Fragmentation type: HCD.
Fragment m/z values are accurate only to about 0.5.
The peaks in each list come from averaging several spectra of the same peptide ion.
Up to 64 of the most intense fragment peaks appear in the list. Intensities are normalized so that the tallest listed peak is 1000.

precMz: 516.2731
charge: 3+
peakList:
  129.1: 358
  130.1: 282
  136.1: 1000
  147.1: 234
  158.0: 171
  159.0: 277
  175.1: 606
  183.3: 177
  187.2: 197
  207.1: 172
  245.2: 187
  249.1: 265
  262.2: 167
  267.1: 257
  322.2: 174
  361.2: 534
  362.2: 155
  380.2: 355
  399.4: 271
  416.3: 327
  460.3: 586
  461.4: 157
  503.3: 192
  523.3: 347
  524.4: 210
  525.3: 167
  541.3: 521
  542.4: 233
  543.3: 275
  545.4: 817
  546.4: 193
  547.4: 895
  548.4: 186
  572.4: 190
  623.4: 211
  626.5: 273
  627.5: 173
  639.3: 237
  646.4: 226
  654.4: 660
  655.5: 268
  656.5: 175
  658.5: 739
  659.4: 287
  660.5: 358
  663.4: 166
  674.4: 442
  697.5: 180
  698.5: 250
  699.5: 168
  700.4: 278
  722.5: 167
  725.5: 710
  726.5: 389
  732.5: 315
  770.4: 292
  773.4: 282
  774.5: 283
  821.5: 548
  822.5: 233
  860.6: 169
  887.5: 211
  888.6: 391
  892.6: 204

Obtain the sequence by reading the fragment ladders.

A neutral mass of 1545.797 Da follows from the precursor at m/z 516.2731 with charge 3+.

With water plus a proton (19.018) as the starting point, the y ladder from the C-terminus reads:
y1 175.1: +156.1 = R
y2 262.2: +87.1 = S
y3 361.2: +99.0 = V
y4 460.3: +99.1 = V
y5 547.4: +87.1 = S
y6 660.5: +113.1 = L/I
y7 774.5: +114.0 = N
Taking the last y ion from MH+ leaves 772.3 = a stretch of undetermined residues

b series, N-terminal end first, starting from the mass of a proton (1.007):
b2 267.1: +266.1 = maybe C + Y, or E + H; order not shown
b3 380.2: +113.1 = L/I
b4 543.3: +163.1 = Y
b5 674.4: +131.1 = M
b6 773.4: +99.0 = V
b7 887.5: +114.1 = N

Reading, N- to C-terminus: [266.1 Da]LYMVNLSVVSR (unresolved stretches are given as masses). Leu and Ile weigh the same, so both are written L.

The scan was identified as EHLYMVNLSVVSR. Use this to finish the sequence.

Gap 266.1 -> EH (266.102)
Its calculated mass is 1545.797 Da, and the precursor gives 1545.797.

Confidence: 0.99
Marked peaks: 136.1: Imm-Y, 175.1: y1, 245.2: y2-NH3, 249.1: b2-H2O, 262.2: y2, 267.1: b2, 361.2: y3, 380.2: b3, 460.3: y4, 461.4: y4+i, 543.3: b4, 547.4: y5, 548.4: y5+i, 646.4: a5, 660.5: y6, 674.4: b5, 773.4: b6, 774.5: y7, 887.5: b7